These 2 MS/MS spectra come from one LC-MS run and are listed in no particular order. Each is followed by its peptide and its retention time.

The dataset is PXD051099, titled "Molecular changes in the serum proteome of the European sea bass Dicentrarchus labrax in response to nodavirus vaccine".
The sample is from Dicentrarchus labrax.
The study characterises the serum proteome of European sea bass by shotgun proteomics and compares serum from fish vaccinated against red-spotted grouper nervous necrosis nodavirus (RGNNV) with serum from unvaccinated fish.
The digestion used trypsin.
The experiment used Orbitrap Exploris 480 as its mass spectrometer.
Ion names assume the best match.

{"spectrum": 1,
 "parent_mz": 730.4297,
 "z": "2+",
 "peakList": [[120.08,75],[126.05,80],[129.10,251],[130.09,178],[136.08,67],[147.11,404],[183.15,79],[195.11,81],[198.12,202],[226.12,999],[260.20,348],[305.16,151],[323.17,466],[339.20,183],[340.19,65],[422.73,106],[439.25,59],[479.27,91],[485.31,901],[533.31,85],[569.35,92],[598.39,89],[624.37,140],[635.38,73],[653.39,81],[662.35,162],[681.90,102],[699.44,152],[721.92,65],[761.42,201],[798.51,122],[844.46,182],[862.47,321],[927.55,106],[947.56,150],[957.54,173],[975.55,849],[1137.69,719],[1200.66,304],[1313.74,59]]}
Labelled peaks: 147.11 -> y(1)+ +K, 260.20 -> y(2)+ +I, 485.31 -> y(4)+ +PQ, 598.39 -> y(5)+ +L, 699.44 -> y(6)+ +T, 798.51 -> y(7)+ +V, 927.55 -> y(8)+ +E, 1137.69 -> y(10)+ +PL, 569.35 -> y(10)++, 681.90 -> y(12)++ +PQ, 195.11 -> b(2)+ +PP, 323.17 -> b(3)+ +Q, 533.31 -> b(5)+ +PL, 662.35 -> b(6)+ +E, 761.42 -> b(7)+ +V, 862.47 -> b(8)+ +T, 975.55 -> b(9)+ +L, 1200.66 -> b(11)+ +PQ, 1313.74 -> b(12)+ +I, 129.10 -> y(1)-H2O+, 130.09 -> y(1)-NH3+, 624.37 -> y(11)-H2O++, 305.16 -> b(3)-H2O+, 844.46 -> b(8)-H2O+, 957.54 -> b(9)-H2O+, 947.56 -> a(9)+, 721.92 -> p-NH3++, 198.12 -> int PQ-CO, 226.12 -> int PQ, 339.20 -> int QPL, 340.19 -> int PLE, 439.25 -> int PLEV, 653.39 -> int PLEVTL
Putative peptide: PPQPLEVTLPQIK
Probability: 99%
RT (min): 77.4

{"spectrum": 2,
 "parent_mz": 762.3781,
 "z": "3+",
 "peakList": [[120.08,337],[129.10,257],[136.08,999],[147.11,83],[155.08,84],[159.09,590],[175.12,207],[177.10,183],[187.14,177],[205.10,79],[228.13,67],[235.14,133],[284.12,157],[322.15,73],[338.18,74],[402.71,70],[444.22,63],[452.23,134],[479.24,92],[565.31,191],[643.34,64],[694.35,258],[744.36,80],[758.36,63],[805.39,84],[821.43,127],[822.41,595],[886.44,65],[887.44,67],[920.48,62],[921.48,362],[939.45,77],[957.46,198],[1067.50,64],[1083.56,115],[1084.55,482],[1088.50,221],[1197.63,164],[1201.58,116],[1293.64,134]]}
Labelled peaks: 175.12 -> y(1)+ +R, 338.18 -> y(2)+ +Y, 452.23 -> y(3)+ +N, 565.31 -> y(4)+ +I, 694.35 -> y(5)+ +Q(+0.98), 822.41 -> y(6)+ +Q, 921.48 -> y(7)+ +V, 1084.55 -> y(8)+ +Y, 1197.63 -> y(9)+ +I, 643.34 -> b(6)+, 886.44 -> b(8)+ +DQ, 957.46 -> b(9)+ +A, 479.24 -> b(9)++, 1088.50 -> b(10)+ +M, 1201.58 -> b(11)+ +I, 805.39 -> y(6)-NH3+, 155.08 -> b(2)-H2O+, 939.45 -> b(9)-H2O+, 228.13 -> int VQ, 136.08 -> immonium Y, 887.44 -> b(8)+ iso1
Putative peptide: ATKENVDQAMIYVQQ(+0.98)INYR
Probability: 98%
RT (min): 67.8